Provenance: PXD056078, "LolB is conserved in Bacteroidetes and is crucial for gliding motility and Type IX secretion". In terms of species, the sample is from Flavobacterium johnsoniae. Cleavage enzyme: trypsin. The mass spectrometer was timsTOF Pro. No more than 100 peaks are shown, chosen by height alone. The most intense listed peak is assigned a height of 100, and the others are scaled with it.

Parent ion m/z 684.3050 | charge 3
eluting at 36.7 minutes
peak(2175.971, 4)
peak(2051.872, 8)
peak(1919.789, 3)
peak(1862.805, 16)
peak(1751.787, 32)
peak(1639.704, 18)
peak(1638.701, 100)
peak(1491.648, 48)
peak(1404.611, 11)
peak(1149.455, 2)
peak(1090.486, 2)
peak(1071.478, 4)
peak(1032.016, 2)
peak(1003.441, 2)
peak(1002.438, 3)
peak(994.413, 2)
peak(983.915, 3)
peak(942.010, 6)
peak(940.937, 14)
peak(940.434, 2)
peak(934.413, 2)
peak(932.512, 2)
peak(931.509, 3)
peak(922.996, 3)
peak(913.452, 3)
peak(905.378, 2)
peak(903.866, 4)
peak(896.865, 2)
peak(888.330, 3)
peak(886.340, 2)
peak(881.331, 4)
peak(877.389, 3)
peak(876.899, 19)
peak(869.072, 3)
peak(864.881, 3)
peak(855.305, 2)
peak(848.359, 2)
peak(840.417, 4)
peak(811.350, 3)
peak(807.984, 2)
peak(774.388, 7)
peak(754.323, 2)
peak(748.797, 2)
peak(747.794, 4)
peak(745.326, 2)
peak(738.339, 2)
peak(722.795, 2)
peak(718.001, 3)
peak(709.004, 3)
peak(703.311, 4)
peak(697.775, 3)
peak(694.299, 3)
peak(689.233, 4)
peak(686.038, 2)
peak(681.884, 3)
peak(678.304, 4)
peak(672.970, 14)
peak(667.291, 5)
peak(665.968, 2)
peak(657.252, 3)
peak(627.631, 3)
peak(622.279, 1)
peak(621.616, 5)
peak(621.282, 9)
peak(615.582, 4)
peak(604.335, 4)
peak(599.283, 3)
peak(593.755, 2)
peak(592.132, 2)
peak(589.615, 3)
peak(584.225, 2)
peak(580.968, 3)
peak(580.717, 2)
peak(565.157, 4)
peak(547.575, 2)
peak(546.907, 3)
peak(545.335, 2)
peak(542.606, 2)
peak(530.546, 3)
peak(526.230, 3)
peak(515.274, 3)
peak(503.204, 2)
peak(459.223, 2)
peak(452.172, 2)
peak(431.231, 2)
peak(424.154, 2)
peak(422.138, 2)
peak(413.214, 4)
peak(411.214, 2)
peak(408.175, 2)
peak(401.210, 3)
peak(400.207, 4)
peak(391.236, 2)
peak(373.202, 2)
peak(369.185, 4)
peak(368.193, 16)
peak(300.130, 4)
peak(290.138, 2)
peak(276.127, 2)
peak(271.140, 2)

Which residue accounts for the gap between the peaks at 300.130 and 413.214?
Gap 113.084: leucine or isoleucine (L/I), residue mass 113.084.

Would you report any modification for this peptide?
Yes, the peptide carries carbamidomethylation on C11.

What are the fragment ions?
y6: 774.39
y7 +C[+57.0215]: 934.41
y8 +H: 1071.48
y9^2 +D: 593.76
y10^2 +F: 667.29
y11 +A: 1404.61
y12 +S: 1491.65
y13 +F: 1638.70
y14 +I: 1751.79
y15^2 +Q: 940.43
b3 +GNQ: 300.13
b4 +I: 413.21
y11-NH3^2: 694.30
y13-NH3^2: 811.35
y15-NH3: 1862.81
prec-H2O^3: 678.30
y13 isotope: 1639.70

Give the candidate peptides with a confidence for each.
GNQIFSAFDHC[+57.0215]HFDEVK
Estimated confidence: high
Also possible: none

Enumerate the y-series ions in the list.
y6, y7, y8, y9, y10, y11, y12, y13, y14 and y15.

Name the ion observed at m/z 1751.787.
The ion observed at m/z 1751.787 is y14. It represents the last 14 residues (IFSAFDHCHFDEVK), charge 1+.

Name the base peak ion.
m/z 1638.701, ion y13, the last 13 residues (FSAFDHCHFDEVK), charge 1+.